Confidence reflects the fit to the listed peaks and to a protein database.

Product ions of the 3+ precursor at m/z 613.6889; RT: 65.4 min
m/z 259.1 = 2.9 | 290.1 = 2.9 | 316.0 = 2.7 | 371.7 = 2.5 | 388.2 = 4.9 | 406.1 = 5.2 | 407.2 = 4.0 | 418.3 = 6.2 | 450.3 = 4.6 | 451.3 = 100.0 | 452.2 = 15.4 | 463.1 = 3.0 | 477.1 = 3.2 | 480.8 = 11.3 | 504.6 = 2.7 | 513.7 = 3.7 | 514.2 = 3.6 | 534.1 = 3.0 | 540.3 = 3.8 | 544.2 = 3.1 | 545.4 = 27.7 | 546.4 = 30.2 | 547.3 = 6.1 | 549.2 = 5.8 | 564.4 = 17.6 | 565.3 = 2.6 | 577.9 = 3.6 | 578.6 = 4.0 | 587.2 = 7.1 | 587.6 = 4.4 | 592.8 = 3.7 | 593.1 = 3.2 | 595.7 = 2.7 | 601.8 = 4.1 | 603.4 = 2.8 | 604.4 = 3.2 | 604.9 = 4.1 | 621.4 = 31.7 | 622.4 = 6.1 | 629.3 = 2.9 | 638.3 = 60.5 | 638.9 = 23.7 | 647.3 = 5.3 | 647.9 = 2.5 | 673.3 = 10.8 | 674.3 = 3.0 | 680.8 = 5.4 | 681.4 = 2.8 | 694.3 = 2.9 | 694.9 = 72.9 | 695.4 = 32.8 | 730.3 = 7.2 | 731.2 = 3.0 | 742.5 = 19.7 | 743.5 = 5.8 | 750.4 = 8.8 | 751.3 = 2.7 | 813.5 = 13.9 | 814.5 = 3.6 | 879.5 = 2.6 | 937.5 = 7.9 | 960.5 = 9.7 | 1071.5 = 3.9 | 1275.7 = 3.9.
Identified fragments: 418.3 [b(1)], 451.3 [y(1)], 452.2 [y(1)+i], 480.8 [b(6)^2], 513.7 [y(6)^2], 545.4 [b(7)^2], 546.4 [b(2)], 547.3 [b(2)+i], 549.2 [y(7)^2], 564.4 [y(2)], 565.3 [y(2)+i], 603.4 [y(3)-H2O], 604.4 [y(3)-NH3], 621.4 [y(3)], 622.4 [y(3)+i], 638.3 [b(9)^2], 647.3 [y(9)^2], 694.9 [b(10)^2], 742.5 [b(4)], 743.5 [b(4)+i], 750.4 [y(4)], 751.3 [y(4)+i], 813.5 [b(5)], 814.5 [b(5)+i], 879.5 [y(5)], 960.5 [b(6)], 1275.7 [b(9)]
Call: [TMTpro]-IQPVAM[Oxidation]EEGLK[TMTpro] (0.99)
Mods: a TMTpro tag on the N-terminus, oxidation on M6 and a TMTpro tag on K11
Molecular formula: C69[13C]14H141N15[15N]4O24S
Calculated monoisotopic mass: 1838.0469 Da
Backbone bonds with an ion: 9 of 10
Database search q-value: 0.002
Source protein: Elongation factor Tu (tuf, A0A291QDM5)
Taxon: Streptomyces formicae
Measured neutral mass: 1838.045 Da
Specificity: one end was not made by the enzyme
Order not fixed by the main ion series: P3-V4

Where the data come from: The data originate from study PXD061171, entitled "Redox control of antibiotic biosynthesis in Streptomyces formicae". Source species: Streptomyces formicae. The sample: material: whole-cell biomass; medium: SFM agar; time: 5 days growth. The protease here was trypsin. Tandem mass spectra were obtained on Orbitrap Eclipse by means of CID fragmentation. Fragment tolerance: 0.5 m/z.